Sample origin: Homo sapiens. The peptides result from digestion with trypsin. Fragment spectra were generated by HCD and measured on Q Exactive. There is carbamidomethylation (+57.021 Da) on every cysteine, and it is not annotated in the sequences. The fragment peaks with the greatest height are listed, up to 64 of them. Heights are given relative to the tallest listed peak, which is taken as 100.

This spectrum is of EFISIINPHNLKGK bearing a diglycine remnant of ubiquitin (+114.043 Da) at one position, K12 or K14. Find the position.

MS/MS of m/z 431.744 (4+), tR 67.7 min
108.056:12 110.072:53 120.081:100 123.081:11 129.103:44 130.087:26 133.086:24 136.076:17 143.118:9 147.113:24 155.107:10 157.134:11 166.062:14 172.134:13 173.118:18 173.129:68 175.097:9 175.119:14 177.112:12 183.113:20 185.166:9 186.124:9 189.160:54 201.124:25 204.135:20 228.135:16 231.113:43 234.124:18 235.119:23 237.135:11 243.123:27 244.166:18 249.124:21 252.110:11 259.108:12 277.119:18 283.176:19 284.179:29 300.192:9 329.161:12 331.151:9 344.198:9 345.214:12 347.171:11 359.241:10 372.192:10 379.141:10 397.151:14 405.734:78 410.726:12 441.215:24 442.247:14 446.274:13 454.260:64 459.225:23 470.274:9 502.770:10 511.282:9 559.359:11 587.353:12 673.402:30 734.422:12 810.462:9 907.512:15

Localization to K12 is in line with y1 at 147.113 and y2 at 204.135; localization to K14 is not. The site is K12, that is, EFISIINPHNLK(gg)GK.

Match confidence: 0.99
Assigned peaks: immonium H at 110.072, immonium F at 120.081, y1-H2O at 129.103, y1-NH3 at 130.087, y1 at 147.113, IS-CO internal at 173.129, IS-H2O internal at 183.113, y2-H2O at 186.124, IS internal at 201.124, y2 at 204.135, IN internal at 228.135, PH internal at 235.119, a2 at 249.124, HN internal at 252.110, b2-H2O at 259.108, b2 at 277.119, b3-H2O at 372.192, y6²⁺ at 405.734, y3 at 446.274, y7²⁺ at 454.260, b4-H2O at 459.225, NLK(gg) internal at 470.274, y8-NH3²⁺ at 502.770, y8²⁺ at 511.282, y4 at 559.359, y5 at 673.402, y6 at 810.462, y7 at 907.512